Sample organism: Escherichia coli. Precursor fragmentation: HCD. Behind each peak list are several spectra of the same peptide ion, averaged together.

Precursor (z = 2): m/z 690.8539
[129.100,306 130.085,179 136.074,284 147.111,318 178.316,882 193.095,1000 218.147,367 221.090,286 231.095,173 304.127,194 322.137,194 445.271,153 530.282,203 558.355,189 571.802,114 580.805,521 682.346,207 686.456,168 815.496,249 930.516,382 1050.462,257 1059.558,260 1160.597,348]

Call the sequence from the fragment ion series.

Precursor (2+) at m/z 690.8539: neutral mass 1379.693 Da.

Take water plus a proton (19.018) as the start and read the y series from the C-terminus:
y1 147.111: +128.093 = K
y2 218.147: +71.036 = A
y4 445.271: +227.124 = a mass that would fit A + R, or L/I + N, or Q + V
y5 558.355: +113.084 = L/I
y6 686.456: +128.101 = K
y7 815.496: +129.040 = E
y8 930.516: +115.020 = D
y9 1059.558: +129.042 = E
y10 1160.597: +101.039 = T
Mass difference, last y ion to MH+: 220.10 = a mass that would fit G + Y

b-ion series, N-terminus onward, starting at 1.007 (a proton):
b2 221.090: +220.083 = a mass that would fit G + Y
b3 322.137: +101.047 = T
b? 1050.462: +728.325 = a gap, left open
Remainder from the last b ion to MH+ minus water: 312.23 = a gap, left open

Joining the ladders at b 1050.462 and y 445.271: 114.03 = N
Joining the ladders at b 1050.462 and y 218.147: 113.10 = L/I

These singly charged ions give only part of the sequence: [220.083]TEDEKLNLAK. Read L as L or I.

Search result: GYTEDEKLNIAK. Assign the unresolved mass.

Gap 220.083 -> GY (220.085)
Whole peptide: calculated 1379.693 Da, measured 1379.693.

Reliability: near certain, 99%
Matched peaks:
| m/z | ion |
|---|---|
| 193.095 | a(2) |
| 580.805 | y(10)++ |
| 930.516 | y(8) |
| 218.147 | y(2) |
| 1160.597 | y(10) |
| 147.111 | y(1) |
| 129.100 | y(1)-H2O |
| 221.090 | b(2) |
| 136.074 | immonium Y |
| 1059.558 | y(9) |
| 1050.462 | b(9) |
| 815.496 | y(7) |
| 530.282 | y(9)++ |
| 304.127 | b(3)-H2O |
| 322.137 | b(3) |
| 558.355 | y(5) |
| 130.085 | y(1)-NH3 |
| 231.095 | int TE |
| 686.456 | y(6) |
| 445.271 | y(4) |
| 571.802 | y(10)-H2O++ |